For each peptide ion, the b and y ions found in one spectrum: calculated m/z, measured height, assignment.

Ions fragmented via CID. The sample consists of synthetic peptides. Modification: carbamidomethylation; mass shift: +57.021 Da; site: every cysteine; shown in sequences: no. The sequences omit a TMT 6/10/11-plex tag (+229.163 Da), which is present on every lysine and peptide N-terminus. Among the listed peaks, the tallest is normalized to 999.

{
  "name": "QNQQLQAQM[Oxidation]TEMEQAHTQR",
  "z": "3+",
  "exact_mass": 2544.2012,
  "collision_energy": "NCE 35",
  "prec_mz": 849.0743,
  "mzs": [303.178, 358.229, 404.225, 472.272, 500.735, 541.284, 600.330, 612.321, 615.780, 689.298, 728.389, 740.380, 753.327, 788.846, 841.473, 869.422, 909.417, 969.531, 1000.463, 1040.569, 1071.499, 1094.497, 1122.023, 1129.505, 1168.627, 1186.052, 1230.553, 1315.663, 1377.589, 1505.647, 1545.753],
  "intensities": [67, 67, 400, 67, 200, 666, 200, 599, 133, 133, 932, 533, 133, 266, 266, 466, 67, 999, 599, 733, 533, 133, 266, 333, 533, 133, 466, 133, 200, 67, 67],
  "annotation": ["y2", "b1", "y3", "b2", "y8(2+)", "y4", "b3", "y5", "y10(2+)", "y11(2+)", "b4", "y6", "y12(2+)", "y13(2+)", "b5", "y7", "y15(2+)", "b6", "y8", "b7", "b16(2+)", "y18(2+)", "b17(2+)", "y9", "b8", "b18(2+)", "y10", "b9", "y11", "y12", "b11"]
}

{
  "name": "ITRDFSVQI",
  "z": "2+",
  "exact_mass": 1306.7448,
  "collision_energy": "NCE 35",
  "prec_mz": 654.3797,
  "mzs": [260.160, 343.254, 358.219, 431.753, 444.302, 475.269, 524.803, 588.832, 593.329, 600.403, 715.430, 862.498, 864.457, 949.530, 965.505, 1048.599, 1176.657],
  "intensities": [20, 40, 160, 30, 20, 70, 170, 999, 50, 30, 150, 20, 20, 40, 100, 170, 20],
  "annotation": ["y2", "b1", "b4(2+)", "b5(2+)", "b2", "b6(2+)", "b7(2+)", "b8(2+)", "y5", "b3", "b4", "b5", "y7", "b6", "y8", "b7", "b8"]
}

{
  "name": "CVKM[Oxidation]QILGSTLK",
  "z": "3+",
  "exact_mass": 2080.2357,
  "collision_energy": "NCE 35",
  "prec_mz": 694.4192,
  "mzs": [376.276, 489.360, 561.314, 590.407, 617.856, 618.365, 674.398, 677.440, 734.461, 847.545, 853.491],
  "intensities": [166, 333, 333, 166, 666, 333, 999, 166, 666, 500, 166],
  "annotation": ["y1", "y2", "b5(2+)", "y3", "b6(2+)", "y9(2+)", "b7(2+)", "y4", "y5", "y6", "b11(2+)"]
}

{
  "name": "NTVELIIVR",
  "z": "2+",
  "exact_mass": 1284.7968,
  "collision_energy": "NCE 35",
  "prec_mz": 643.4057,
  "mzs": [274.187, 344.213, 387.271, 445.261, 500.355, 544.329, 613.440, 673.372, 742.482, 786.456, 841.551, 899.540, 942.598, 1012.624, 1111.692],
  "intensities": [40, 230, 90, 210, 130, 240, 789, 889, 310, 899, 370, 999, 470, 689, 370],
  "annotation": ["y2", "b1", "y3", "b2", "y4", "b3", "y5", "b4", "y6", "b5", "y7", "b6", "y8", "b7", "b8"]
}

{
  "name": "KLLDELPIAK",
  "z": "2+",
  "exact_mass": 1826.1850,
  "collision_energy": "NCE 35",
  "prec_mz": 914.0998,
  "mzs": [376.276, 447.313, 529.337, 560.397, 585.879, 587.428, 634.405, 657.450, 690.947, 700.512, 726.466, 770.534, 813.596, 899.576, 928.623, 1014.603, 1057.666, 1127.687, 1170.750, 1240.771, 1267.803, 1380.887, 1451.924],
  "intensities": [200, 230, 60, 30, 50, 280, 50, 719, 50, 140, 50, 260, 170, 539, 999, 170, 360, 140, 500, 200, 40, 170, 160],
  "annotation": ["y1", "y2", "b5(2+)", "y3", "b6(2+)", "b1", "b7(2+)", "y4", "b8(2+)", "b2", "b9(2+)", "y5", "b3", "y6", "b4", "y7", "b5", "y8", "b6", "y9", "b7", "b8", "b9"]
}

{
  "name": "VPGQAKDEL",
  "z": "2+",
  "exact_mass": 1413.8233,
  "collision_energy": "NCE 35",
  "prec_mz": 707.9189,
  "mzs": [329.239, 520.337, 543.803, 577.850, 611.371, 642.372, 682.409, 733.429, 804.466, 932.525, 989.547, 1086.599],
  "intensities": [440, 50, 310, 629, 20, 140, 10, 40, 60, 20, 30, 999],
  "annotation": ["b1", "b6(2+)", "y8(2+)", "b7(2+)", "b4", "b8(2+)", "b5", "y4", "y5", "y6", "y7", "y8"]
}

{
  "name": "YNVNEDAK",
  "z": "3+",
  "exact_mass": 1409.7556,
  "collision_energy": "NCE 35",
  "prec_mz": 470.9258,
  "mzs": [224.160, 281.674, 346.195, 376.276, 393.234, 403.216, 447.313, 452.750, 507.276, 509.772, 562.340, 606.345, 691.382, 720.388, 805.425],
  "intensities": [10, 40, 130, 999, 50, 490, 809, 260, 360, 529, 809, 380, 220, 90, 40],
  "annotation": ["y2(2+)", "y3(2+)", "y4(2+)", "y1", "b1", "y5(2+)", "y2", "y6(2+)", "b2", "y7(2+)", "y3", "b3", "y4", "b4", "y5"]
}